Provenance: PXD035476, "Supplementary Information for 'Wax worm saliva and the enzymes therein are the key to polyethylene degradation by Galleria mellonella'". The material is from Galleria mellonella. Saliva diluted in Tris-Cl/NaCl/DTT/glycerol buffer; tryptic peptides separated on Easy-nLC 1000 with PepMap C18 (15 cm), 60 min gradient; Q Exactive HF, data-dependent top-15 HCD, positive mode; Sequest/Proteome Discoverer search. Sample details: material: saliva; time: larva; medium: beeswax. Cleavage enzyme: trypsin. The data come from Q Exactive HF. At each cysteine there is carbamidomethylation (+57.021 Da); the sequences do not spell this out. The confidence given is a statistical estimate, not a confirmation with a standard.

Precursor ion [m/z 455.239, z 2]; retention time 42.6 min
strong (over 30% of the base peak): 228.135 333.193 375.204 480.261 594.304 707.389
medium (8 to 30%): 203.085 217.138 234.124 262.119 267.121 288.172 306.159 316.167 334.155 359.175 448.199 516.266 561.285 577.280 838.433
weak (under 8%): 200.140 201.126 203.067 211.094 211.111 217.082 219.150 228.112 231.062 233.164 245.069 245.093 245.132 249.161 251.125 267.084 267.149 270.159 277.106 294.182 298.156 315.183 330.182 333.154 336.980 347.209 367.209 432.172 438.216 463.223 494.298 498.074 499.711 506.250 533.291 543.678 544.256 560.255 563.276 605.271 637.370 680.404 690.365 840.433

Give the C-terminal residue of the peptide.
K, lysine.

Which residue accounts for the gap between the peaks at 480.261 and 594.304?
The peaks are 114.043 apart, matching asparagine (N) with residue mass 114.043.

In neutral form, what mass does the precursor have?
908.463 Da, obtained as 2 × (m/z − 1.00728).

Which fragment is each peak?
333.193 -> y2+ | 480.261 -> y3+ | 594.304 -> y4+ | 707.389 -> y5+ | 838.433 -> y6+ | 203.085 -> b2+ | 316.167 -> b3+ | 577.280 -> b5+ | 315.183 -> y2-H2O+ | 690.365 -> y5-NH3+ | 298.156 -> b3-H2O+ | 560.255 -> b5-NH3+ | 288.172 -> a3+ | 200.140 -> int(LN-CO) | 217.138 -> int(ML-CO) | 228.135 -> int(LN) | 234.124 -> int(NF-CO) | 245.132 -> int(ML) | 262.119 -> int(NF) | 306.159 -> int(FW-CO) | 334.155 -> int(FW) | 359.175 -> int(MLN) | 375.204 -> int(LNF) | 448.199 -> int(NFW) | 561.285 -> int(LNFW)

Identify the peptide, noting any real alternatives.
1) AMLNFWK [99%]